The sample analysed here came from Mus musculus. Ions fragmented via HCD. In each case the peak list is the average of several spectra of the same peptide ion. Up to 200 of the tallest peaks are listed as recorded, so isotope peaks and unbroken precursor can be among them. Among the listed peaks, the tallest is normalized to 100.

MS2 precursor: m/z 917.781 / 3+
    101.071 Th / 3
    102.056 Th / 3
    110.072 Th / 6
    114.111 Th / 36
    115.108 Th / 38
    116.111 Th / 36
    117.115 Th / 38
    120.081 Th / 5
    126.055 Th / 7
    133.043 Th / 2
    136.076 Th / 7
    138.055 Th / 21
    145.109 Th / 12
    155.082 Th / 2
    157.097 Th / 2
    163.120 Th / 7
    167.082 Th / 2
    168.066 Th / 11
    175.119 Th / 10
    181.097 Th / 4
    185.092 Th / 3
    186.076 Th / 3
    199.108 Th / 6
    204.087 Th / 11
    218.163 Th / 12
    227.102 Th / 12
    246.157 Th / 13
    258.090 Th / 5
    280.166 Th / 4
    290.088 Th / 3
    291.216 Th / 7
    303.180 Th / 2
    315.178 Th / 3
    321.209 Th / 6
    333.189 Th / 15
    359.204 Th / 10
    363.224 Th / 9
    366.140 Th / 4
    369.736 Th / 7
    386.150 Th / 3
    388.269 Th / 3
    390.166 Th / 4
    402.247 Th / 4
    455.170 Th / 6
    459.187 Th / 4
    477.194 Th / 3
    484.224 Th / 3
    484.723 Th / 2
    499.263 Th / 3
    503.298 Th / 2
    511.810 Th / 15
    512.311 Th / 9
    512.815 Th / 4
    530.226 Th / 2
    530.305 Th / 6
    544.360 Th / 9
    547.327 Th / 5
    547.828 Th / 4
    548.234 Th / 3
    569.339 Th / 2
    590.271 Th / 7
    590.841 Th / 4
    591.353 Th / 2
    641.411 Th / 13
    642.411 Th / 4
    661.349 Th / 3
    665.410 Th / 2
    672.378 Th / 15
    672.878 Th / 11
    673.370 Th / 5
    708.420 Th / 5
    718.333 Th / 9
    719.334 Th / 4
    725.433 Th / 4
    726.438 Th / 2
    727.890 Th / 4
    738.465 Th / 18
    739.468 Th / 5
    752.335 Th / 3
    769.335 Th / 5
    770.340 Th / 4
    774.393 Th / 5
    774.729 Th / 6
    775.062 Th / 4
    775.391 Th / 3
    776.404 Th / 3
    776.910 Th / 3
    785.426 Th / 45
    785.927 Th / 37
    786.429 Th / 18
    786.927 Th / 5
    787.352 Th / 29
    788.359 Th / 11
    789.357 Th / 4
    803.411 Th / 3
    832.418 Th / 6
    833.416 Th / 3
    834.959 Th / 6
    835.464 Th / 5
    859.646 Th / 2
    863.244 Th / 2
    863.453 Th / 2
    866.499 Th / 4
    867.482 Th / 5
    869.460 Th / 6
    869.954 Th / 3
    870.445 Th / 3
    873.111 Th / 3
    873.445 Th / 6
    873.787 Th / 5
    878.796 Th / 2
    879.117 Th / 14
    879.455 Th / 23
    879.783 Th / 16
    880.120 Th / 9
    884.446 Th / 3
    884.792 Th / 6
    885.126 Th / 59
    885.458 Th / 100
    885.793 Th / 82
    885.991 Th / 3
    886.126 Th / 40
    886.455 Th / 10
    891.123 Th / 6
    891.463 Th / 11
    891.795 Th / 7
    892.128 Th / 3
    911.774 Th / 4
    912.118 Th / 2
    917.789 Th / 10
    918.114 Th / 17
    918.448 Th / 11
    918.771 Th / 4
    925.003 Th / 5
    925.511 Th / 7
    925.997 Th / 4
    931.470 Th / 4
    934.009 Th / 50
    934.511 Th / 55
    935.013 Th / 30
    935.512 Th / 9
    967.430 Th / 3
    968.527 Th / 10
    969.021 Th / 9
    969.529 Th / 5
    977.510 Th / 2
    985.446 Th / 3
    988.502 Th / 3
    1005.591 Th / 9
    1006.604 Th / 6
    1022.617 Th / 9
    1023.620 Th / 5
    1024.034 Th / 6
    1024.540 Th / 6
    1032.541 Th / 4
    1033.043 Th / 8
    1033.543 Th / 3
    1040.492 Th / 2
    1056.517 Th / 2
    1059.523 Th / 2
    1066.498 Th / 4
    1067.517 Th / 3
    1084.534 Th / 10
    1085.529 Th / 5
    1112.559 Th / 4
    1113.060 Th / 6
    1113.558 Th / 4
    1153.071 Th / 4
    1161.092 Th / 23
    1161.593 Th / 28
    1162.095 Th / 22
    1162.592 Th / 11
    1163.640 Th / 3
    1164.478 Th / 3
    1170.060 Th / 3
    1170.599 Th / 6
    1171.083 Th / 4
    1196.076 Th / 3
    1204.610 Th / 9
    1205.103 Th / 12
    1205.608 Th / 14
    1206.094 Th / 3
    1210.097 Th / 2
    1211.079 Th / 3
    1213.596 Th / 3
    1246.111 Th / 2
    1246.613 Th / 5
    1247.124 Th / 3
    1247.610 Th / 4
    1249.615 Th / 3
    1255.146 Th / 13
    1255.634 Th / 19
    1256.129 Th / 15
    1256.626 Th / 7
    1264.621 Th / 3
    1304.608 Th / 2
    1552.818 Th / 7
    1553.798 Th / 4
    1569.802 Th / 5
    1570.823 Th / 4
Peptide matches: {"[+144.1021]-TSPC[+57.0215]QS[+79.9663]PTVPEYSAPSLPIRPSR": 0.98}
Formula: C113[13C]3H188N32[15N]O40PS
Calculated monoisotopic mass: 2750.3221 Da
Matched intensity: 70%
Backbone bonds with an ion: 14 of 22
From protein: Synaptojanin-1 (Synj1, Q8CHC4)
Organism: Mus musculus
Residues the ladder does not order: P3-C4, P7-T8, P10-E11, P15-L17, P18-R20, P21-S22
Assignments: precursor-H3PO4(3+) iso1 885.46; precursor-H3PO4(3+) iso2 885.79; precursor-H3PO4(3+) 885.13; y17(2+) iso1 934.51; y17(2+) 934.01; y14(2+) 785.43; precursor-H3PO4(3+) iso3 886.13; tag reporter 115.11; tag reporter 117.12; y14(2+) iso1 785.93; tag reporter 116.11; tag reporter 114.11; y17(2+) iso2 935.01; b6-H3PO4 787.35; y21-H3PO4(2+) iso1 1161.59; y21-H3PO4(2+) 1161.09; y21-H3PO4(2+) iso2 1162.10; y14(2+) iso2 786.43; precursor(3+) iso1 918.11; y12(2+) 672.38; y9(2+) 511.81; b2 333.19; y22-H3PO4(2+) iso2 1205.61; b1 246.16; internal PE 227.10; cleaved tag 145.11; y22-H3PO4(2+) iso1 1205.10; a1 218.16; b6-H3PO4 iso1 788.36; y21-H3PO4(2+) iso3 1162.59; y12(2+) iso1 672.88; precursor(3+) iso2 918.45; y1 175.12; b9-H3PO4 1084.53; y18-H3PO4(2+) 968.53; precursor(3+) 917.79; y3 359.20; y17(2+) iso3 935.51; b5 718.33; y9-NH3 1005.59; y22-H3PO4(2+) 1204.61; y9 1022.62; y6(2+) 363.22; y9(2+) iso1 512.31; y18-H3PO4(2+) iso1 969.02; y19-H3PO4(2+) iso1 1033.04; y14-NH3 1552.82; Imm-Y 136.08; b4 590.27; y17-H2O(2+) iso1 925.51; y15(2+) 834.96; internal PT 199.11; y20-H3PO4(2+) iso1 1113.06; y9-NH3 iso1 1006.60; internal PC[+57.0215] 258.09; y6-NH3 708.42; y15(2+) iso1 835.46; b9-H3PO4 iso1 1085.53; y9 iso1 1023.62; y17-H2O(2+) 925.00; y18-H3PO4(2+) iso2 969.53; y14(2+) iso3 786.93; y12(2+) iso2 673.37; y10(2+) 547.33; a3 402.25; y9(2+) iso2 512.82; internal PEY 390.17; y13-H2O(2+) 727.89; y6 725.43; b6-H3PO4 iso2 789.36; precursor-H2O(3+) 911.77; y19-H3PO4(2+) 1032.54; y10(2+) iso1 547.83; internal PT-H2O 181.10; y14-NH3 iso1 1553.80; precursor(3+) iso3 918.77; b5 iso1 719.33; y20-H3PO4(2+) 1112.56; y11(2+) 590.84; y20-H3PO4(2+) iso2 1113.56; b8-H3PO4 985.45; internal SP 185.09; y11-NH3 1163.64; internal PEYSA 548.23; y22-H3PO4(2+) iso3 1206.09; internal PEYS 477.19; b9-H2O 1164.48; internal PC[+57.0215]Q 386.15; y19-H3PO4(2+) iso2 1033.54; b2-H2O 315.18; Imm-E 102.06; Imm-Q 101.07; y9-NH3(2+) 503.30; y11(2+) iso1 591.35; Imm-C(cam) 133.04; internal SP-CO 157.10; internal SP-H2O 167.08; y6 iso1 726.44; precursor-H2O(3+) iso1 912.12